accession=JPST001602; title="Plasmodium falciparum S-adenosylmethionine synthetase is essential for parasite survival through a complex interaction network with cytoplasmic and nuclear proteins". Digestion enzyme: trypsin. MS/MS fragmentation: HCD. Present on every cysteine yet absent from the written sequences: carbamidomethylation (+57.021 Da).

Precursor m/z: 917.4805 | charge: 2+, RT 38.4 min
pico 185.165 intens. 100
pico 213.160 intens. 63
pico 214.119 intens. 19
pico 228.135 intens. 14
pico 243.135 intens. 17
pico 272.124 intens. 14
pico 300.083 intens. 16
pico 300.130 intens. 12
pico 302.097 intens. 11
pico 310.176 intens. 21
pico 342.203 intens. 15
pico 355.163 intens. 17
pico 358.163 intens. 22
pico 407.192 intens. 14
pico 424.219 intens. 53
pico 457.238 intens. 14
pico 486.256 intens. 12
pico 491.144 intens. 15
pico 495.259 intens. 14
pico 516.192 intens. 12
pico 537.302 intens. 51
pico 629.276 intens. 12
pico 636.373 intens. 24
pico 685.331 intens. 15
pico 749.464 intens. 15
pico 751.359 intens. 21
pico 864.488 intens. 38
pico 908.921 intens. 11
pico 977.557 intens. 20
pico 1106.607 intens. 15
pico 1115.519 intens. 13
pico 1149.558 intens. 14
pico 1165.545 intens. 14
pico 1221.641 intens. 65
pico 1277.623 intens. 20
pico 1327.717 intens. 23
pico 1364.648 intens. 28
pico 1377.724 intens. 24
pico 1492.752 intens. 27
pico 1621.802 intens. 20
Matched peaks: a2 at 185.165, y10 at 1221.641, b2 at 213.160, y3 at 424.219, y4 at 537.302, y7 at 864.488, y13 at 1492.752, y5 at 636.373, y12 at 1377.724, internal LED at 358.163, y2 at 310.176, y8 at 977.557, y14 at 1621.802, internal LE at 243.135, y6 at 749.464, b3 at 342.203, y9 at 1106.607, y3-NH3 at 407.192, internal DGV at 272.124, internal IN at 228.135, b4 at 457.238, internal EDG at 302.097
Match: VLEDGVDEIDLVINYK
Estimated confidence: 99%
Precursor error: +3.1 ppm; Intensity explained: 70%; Backbone bonds with an ion: 12 of 15; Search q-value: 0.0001